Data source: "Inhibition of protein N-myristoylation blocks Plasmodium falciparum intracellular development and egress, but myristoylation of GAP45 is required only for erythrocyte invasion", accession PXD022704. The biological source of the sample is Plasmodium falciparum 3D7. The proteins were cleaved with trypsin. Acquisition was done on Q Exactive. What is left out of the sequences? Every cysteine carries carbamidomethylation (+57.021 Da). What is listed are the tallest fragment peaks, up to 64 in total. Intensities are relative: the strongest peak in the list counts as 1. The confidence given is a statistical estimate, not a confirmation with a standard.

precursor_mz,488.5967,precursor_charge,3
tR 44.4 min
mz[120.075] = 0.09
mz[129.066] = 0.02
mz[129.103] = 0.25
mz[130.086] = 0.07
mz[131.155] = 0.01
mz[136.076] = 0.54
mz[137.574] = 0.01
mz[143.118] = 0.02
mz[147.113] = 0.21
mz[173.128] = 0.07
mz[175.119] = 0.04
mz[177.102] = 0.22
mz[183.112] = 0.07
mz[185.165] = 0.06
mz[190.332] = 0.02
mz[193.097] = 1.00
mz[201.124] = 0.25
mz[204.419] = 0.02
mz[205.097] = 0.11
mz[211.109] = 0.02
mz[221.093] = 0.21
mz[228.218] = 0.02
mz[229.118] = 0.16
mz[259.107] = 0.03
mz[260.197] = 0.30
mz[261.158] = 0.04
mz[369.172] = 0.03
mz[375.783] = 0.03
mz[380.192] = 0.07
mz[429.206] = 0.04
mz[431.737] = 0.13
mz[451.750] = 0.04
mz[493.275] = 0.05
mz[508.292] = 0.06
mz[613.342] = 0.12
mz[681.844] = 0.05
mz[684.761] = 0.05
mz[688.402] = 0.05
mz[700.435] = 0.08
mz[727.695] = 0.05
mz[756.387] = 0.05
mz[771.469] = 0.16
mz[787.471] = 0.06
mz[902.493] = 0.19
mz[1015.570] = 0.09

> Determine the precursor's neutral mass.
1462.768 Da, which is the difference m/z − 1.00728 multiplied by 3.

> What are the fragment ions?
129.103 -> y1-H2O+, 130.086 -> y1-NH3+, 136.076 -> immonium Y, 147.113 -> y1+, 193.097 -> a2+, 201.124 -> int EV-CO, 211.109 -> int EV-H2O, 221.093 -> b2+, 229.118 -> int EV, 260.197 -> y2+, 429.206 -> int NKAD, 451.750 -> y8++, 508.292 -> y9++, 613.342 -> y11-H2O++, 688.402 -> y6+, 787.471 -> y7+, 902.493 -> y8+, 1015.570 -> y9+

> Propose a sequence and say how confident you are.
1) GYEVLDVNKADLK	0.99

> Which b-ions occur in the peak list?
b2.